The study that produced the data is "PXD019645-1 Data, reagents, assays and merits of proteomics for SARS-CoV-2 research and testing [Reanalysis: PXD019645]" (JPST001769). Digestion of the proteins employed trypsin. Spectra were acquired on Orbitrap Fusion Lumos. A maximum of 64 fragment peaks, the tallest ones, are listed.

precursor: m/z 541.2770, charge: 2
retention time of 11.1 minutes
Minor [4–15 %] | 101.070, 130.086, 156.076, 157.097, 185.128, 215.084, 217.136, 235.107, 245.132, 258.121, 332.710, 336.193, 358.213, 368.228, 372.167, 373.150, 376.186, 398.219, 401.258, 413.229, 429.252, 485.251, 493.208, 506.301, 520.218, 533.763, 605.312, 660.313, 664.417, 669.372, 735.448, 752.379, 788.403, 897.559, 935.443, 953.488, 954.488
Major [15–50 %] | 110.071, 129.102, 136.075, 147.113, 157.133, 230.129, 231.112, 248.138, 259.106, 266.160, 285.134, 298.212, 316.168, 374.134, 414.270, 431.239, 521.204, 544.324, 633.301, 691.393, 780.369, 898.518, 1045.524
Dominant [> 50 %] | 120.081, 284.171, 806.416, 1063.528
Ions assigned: 147.113 is y1 +K; 284.171 is y2 +H; 431.239 is y3 +F; 544.324 is y4 +L; 691.393 is y5 +F; 806.416 is y6 +D; 953.488 is y7 +F; 935.443 is b7; 129.102 is y1-18; 130.086 is y1-17; 266.160 is y2-18; 413.229 is y3-18; 788.403 is y6-18; 258.121 is b2-18; 259.106 is b2-17; 373.150 is b3-18; 374.134 is b3-17; 520.218 is b4-18; 521.204 is b4-17; 633.301 is b5-18; 780.369 is b6-18; 101.070 is a1; 248.138 is a2; 285.134 is int FH; 376.186 is int DFL; 398.219 is int LFH; 110.071 is imm. H; 120.081 is imm. F; 954.488 is y7 M+1
Rank 1: QFDFLFHK (near certain, 99%)
PTMs: none
Chemical formula: C54H72N12O12
Share of listed intensity explained: 57%
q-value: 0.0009
Order not shown by the fragments: none